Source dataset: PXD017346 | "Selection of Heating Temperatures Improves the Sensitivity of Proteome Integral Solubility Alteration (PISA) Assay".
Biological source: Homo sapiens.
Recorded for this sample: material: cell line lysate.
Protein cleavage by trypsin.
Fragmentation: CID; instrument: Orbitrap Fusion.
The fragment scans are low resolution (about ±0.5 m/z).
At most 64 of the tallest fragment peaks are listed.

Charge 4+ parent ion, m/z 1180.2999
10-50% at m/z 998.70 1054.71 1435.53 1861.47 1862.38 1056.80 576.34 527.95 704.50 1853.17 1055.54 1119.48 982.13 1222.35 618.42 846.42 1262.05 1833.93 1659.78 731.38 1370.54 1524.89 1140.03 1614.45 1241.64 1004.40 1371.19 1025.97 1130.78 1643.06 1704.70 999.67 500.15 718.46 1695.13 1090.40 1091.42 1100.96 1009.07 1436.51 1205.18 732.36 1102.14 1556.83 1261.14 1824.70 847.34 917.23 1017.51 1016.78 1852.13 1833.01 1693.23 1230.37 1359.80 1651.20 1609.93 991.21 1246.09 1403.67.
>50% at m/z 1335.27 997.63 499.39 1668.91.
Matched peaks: 499.39 (y7++), 527.95 (y8++), 576.34 (y3+), 618.42 (b4+), 704.50 (y4+), 718.46 (b12++), 731.38 (b5+), 846.42 (b6+), 847.34 (b6+ iso1), 997.63 (y7+), 998.70 (y7+ iso1), 1004.40 (b8+), 1054.71 (y8+), 1055.54 (y8+ iso1), 1056.80 (y17++), 1119.48 (b9+), 1230.37 (b21++), 1261.14 (y20++), 1359.80 (b23-H2O++), 1370.54 (y22++), 1435.53 (b12+), 1436.51 (b12+ iso1), 1556.83 (y25++), 1693.23 (y28++), 1704.70 (b15-NH3+), 1833.01 (b31++), 1861.47 (b32++)
Ranking:
- [TMT6plex]-DSSVLDGTDSQTGNDEEAFDFFEEQDQVAEEGPPVQSLK[TMT6plex] (90%)
Elemental formula: C196[13C]8H307N47[15N]2O79
Monoisotopic mass: 4717.1721 Da
Error: -0.3 ppm
Share of listed intensity explained: 50%
Bond coverage: 16 of 38
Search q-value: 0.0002
Order taken from the database: D1-V4, G7-T8, S10-Q11, G13-N14, D15-E17, A18-F19, D20-F21, E23-E31, P33-V35, S37-K39